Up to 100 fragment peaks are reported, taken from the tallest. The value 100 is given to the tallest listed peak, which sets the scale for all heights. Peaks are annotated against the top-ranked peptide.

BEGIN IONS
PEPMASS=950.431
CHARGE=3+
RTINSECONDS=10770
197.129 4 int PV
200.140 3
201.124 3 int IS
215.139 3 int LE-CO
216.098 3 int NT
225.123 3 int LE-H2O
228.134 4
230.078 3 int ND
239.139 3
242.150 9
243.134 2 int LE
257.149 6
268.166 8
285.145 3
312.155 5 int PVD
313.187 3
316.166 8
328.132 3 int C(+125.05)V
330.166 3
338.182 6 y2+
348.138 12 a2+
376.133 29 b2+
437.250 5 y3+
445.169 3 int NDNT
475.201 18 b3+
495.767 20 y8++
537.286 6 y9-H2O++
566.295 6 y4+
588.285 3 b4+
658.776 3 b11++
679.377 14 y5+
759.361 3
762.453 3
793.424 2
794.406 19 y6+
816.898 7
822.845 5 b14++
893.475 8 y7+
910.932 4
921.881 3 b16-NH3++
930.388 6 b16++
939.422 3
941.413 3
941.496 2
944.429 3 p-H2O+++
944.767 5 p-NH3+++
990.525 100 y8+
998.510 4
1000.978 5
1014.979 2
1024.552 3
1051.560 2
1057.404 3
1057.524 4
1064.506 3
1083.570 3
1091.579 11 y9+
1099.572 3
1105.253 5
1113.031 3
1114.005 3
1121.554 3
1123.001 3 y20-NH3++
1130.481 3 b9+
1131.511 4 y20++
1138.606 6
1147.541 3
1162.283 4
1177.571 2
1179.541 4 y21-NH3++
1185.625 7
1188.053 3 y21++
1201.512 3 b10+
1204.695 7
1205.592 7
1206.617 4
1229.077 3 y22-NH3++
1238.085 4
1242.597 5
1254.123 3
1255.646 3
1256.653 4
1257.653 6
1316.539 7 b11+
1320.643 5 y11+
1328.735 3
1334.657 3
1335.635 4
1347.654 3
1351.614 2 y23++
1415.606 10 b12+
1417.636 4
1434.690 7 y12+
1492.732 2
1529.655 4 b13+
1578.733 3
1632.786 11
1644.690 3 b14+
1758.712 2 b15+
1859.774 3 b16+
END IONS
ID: FC(+125.05)VISM(+15.99)GHNADVNDNTPVDLEVYR (prob. 0.99)
Explained intensity: 64%; Bonds covered: 18 of 23; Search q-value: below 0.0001; Protein match: Ubiquitin carboxyl-terminal hydrolase 7 (Usp7, Q9VYQ8); Taxon: Drosophila melanogaster; Observed mass: 2848.271 Da; Stretches of unproven order: S5-N9, Y23-R24

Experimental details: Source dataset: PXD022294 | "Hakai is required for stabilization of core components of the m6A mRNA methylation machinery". Sampled organism(s): Drosophila melanogaster. The sample: strain: S2R+; material: cells; genotype: control knockdown (lacZ dsRNA). Peptides were generated by digestion with trypsin. Run on Q Exactive Plus, fragmented with HCD.